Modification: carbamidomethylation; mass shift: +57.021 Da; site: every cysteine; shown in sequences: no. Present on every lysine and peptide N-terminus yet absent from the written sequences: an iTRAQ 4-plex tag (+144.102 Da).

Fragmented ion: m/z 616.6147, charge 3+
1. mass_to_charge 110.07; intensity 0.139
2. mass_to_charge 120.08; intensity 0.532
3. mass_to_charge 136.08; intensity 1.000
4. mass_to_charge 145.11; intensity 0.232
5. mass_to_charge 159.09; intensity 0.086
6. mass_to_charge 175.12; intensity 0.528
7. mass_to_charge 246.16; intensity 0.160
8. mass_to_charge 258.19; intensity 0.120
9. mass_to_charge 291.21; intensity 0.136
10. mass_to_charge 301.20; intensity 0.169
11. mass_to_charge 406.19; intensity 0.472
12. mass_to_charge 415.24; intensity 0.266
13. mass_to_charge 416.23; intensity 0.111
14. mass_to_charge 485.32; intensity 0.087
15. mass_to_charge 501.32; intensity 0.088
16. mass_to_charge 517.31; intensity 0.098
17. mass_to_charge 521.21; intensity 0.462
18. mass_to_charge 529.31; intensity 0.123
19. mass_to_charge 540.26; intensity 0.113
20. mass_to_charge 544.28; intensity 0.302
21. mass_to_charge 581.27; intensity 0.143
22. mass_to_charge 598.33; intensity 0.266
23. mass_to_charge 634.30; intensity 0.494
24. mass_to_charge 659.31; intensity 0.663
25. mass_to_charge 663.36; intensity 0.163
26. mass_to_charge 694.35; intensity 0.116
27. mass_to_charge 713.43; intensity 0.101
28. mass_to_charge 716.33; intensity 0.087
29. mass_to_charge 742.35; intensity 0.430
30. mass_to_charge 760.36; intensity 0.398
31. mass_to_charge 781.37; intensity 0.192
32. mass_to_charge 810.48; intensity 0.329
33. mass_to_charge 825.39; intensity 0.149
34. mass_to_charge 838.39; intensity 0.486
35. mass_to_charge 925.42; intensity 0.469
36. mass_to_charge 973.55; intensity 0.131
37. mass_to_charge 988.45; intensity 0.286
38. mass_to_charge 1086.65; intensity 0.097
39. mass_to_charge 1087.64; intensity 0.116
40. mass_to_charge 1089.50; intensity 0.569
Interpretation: GVNEDTYSGFLDCAR, probability 0.99
Mods: only the fixed ones; Chemical formula: C75[13C]3H118N21[15N]O28S; Mass error: -3.0 ppm; Share of listed intensity explained: 67%; Backbone bonds with an ion: 13 of 14; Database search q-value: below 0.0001; Protein match: Mitochondrial glutamate carrier 1 (Slc25a22, Q9D6M3); Taxon: Mus musculus; Neutral mass: 1846.822 Da
Ion assignments: 120.08 = F immonium; 136.08 = Y immonium; 145.11 = cleaved tag; 175.12 = y1; 246.16 = y2; 301.20 = b2; 406.19 = y3; 415.24 = b3; 521.21 = y4; 544.28 = b4; 634.30 = y5; 659.31 = b5; 742.35 = b6-18; 760.36 = b6; 781.37 = y6; 838.39 = y7; 925.42 = y8

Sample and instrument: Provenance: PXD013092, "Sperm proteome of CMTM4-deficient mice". Material from Mus musculus was analysed. The sample: material: sperm; itraq mix: Cmtm4 knockout and wild type. Proteins were digested with trypsin. The mass spectrometer used for acquisition was Q Exactive.